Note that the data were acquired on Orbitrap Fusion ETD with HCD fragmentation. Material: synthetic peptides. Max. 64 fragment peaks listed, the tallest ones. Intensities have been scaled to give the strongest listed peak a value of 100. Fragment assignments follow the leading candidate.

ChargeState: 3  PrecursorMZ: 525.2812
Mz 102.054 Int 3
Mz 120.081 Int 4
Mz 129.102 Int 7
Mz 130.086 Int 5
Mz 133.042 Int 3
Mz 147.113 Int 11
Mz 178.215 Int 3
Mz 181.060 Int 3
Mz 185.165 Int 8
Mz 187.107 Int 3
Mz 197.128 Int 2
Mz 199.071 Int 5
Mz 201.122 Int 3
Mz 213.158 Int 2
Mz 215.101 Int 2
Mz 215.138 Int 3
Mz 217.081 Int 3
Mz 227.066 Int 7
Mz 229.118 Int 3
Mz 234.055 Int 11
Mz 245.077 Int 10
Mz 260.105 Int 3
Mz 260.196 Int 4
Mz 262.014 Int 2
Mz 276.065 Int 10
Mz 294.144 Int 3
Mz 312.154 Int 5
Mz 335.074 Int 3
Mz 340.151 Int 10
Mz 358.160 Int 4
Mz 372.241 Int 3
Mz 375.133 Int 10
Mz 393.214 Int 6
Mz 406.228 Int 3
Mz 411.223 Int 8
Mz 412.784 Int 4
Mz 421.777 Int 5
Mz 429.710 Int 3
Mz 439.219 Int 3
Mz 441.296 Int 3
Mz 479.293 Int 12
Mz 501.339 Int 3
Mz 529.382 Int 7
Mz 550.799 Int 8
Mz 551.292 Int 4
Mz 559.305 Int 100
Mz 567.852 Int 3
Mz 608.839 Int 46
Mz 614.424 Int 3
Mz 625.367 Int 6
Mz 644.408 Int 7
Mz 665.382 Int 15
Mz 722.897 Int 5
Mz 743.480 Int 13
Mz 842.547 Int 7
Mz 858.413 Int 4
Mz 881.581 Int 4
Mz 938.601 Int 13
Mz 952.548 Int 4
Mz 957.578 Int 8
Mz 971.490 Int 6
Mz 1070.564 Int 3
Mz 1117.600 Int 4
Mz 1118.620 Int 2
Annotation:
* 147.113 = y1 +K
* 260.196 = y2 +L
* 529.382 = y4 +RI
* 644.408 = y5 +D
* 743.480 = y6 +V
* 372.241 = y6++
* 842.547 = y7 +V
* 421.777 = y7++
* 957.578 = y8 +D
* 479.293 = y8++
* 1117.600 = y9 +C(+57.02)
* 559.305 = y9++
* 608.839 = y10++ +V
* 406.228 = y10+++
* 665.382 = y11++ +L
* 722.897 = y12++ +D
* 245.077 = b2 +ED
* 358.160 = b3 +L
* 129.102 = y1-H2O
* 130.086 = y1-NH3
* 227.066 = b2-H2O
* 340.151 = b3-H2O
* 439.219 = b4-H2O
* 102.054 = a1
* 217.081 = a2
* 185.165 = internal LV-CO
* 187.107 = internal DV-CO
* 201.122 = internal DL-CO
* 213.158 = internal LV
* 215.101 = internal DV
* 229.118 = internal DL
* 260.105 = internal VC(+57.02)
* 276.065 = internal C(+57.02)D
* 375.133 = internal VC(+57.02)D
* 133.042 = C(cam) immonium
* 1118.620 = y9 13C
Candidates: {"EDLVC(+57.02)DVVDRILK": "99%"}
Molecular formula: C67H116N18O23S; Precursor error: +2.3 ppm; Share of listed intensity explained: 73%; Backbone bonds with an ion: 11 of 12; Peptide ends: one end was not made by the enzyme